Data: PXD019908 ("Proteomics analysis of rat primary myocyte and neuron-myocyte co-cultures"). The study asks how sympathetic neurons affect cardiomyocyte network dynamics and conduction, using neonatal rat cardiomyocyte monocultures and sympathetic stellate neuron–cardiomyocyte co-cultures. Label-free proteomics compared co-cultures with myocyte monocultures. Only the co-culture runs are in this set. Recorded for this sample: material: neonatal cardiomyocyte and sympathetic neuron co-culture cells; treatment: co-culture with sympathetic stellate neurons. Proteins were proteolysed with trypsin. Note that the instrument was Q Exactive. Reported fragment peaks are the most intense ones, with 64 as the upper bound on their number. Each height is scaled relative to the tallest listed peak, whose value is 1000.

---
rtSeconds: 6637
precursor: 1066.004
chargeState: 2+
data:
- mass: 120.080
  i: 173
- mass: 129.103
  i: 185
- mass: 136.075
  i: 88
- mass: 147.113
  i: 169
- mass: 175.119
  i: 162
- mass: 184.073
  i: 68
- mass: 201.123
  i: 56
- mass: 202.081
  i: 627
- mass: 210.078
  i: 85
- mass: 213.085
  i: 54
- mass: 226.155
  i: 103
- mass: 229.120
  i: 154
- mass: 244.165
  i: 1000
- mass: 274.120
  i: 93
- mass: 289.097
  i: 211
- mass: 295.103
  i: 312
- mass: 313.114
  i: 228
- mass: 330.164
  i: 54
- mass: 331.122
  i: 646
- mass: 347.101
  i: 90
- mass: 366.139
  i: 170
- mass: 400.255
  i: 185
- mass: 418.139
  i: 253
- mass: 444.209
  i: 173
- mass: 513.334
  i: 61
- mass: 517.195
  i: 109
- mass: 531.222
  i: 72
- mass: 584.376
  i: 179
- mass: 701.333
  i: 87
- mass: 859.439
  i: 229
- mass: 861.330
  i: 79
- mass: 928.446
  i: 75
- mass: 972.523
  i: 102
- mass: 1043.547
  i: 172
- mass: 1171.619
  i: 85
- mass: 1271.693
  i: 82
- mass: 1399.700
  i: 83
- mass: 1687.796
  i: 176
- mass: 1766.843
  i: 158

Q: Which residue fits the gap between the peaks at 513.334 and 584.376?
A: Difference 71.042, in line with alanine (A) (residue mass 71.037).

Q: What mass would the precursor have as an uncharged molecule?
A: Neutral mass: 2129.993 Da; formula: (m/z − 1.00728) × 2.

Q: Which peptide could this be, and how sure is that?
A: NSEIC[+57.0215]QEVQAIC[+57.0215]DALGVPK
Posterior probability: 0.90

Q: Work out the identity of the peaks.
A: 129.10 = y1-H2O; 147.11 = y1; 184.07 = b2-H2O; 201.12 = int EV-CO; 202.08 = b2; 226.16 = y2-H2O; 229.12 = int EV; 244.17 = y2; 274.12 = int IC[+57.0215]; 289.10 = int C[+57.0215]Q; 313.11 = b3-H2O; 330.16 = int SEI; 331.12 = b3; 347.10 = int C[+57.0215]DA; 400.26 = y4; 418.14 = int C[+57.0215]QE; 444.21 = b4; 513.33 = y5; 531.22 = int EIC[+57.0215]Q; 584.38 = y6; 859.44 = y8; 861.33 = b7; 972.52 = y9; 1043.55 = y10; 1171.62 = y11; 1399.70 = y13; 1687.80 = y15

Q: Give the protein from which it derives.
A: Family with sequence similarity 98, member B (Fam98b, D4AE02), residues 143 to 161 (not unique: other genes encoding it, 1).